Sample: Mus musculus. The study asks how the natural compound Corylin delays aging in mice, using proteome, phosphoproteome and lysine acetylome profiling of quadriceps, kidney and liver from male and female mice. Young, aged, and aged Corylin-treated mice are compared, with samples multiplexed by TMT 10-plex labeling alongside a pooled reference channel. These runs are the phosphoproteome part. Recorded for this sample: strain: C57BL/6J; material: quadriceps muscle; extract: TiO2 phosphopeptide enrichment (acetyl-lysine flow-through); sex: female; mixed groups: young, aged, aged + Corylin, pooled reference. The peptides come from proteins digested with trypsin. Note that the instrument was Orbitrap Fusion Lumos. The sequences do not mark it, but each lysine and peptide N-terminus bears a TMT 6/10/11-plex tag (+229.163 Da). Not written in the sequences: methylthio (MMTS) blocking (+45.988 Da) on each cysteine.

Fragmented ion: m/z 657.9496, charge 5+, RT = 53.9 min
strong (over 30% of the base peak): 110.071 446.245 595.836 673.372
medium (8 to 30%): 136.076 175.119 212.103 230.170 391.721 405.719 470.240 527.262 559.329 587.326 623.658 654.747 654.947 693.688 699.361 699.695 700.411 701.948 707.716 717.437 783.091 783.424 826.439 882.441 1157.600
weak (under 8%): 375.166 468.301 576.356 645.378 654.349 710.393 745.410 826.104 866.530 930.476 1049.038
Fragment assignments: y1 +R (175.119), y6 (717.437), y10²⁺ (595.836), y19³⁺ (783.091), y20³⁺ +E (826.104), b2 +TD (446.245), b3 +L (559.329), b4 +N (673.372), b5²⁺ +H (405.719), b6²⁺ +E (470.240), b7²⁺ +N (527.262), b15³⁺ (699.361), y5-NH3 (587.326), y6-NH3 (700.411), a4 (645.378), precursor-H2O⁵⁺ (654.349), int PN (212.103), int PNY (375.166), immonium H (110.071), immonium Y (136.076), intact tag (230.170), b15³⁺ iso1 (699.695)
Best hit: TDLNHENLKGGDDLDPNYVLSSRVR, 0.90
Modified residues: only the fixed ones; Chemical formula: C135[13C]8H231N39[15N]2O47; Theoretical neutral mass: 3284.7155 Da; Backbone bonds with an ion: 9 of 24; Source protein: Creatine kinase M-type (Ckm, P07310); Location: 108-132; Protein's organism: Mus musculus; Neutral mass: 3284.712 Da; Stretches of unproven order: T1-D2, L8-D15, P16-V19, L20-V24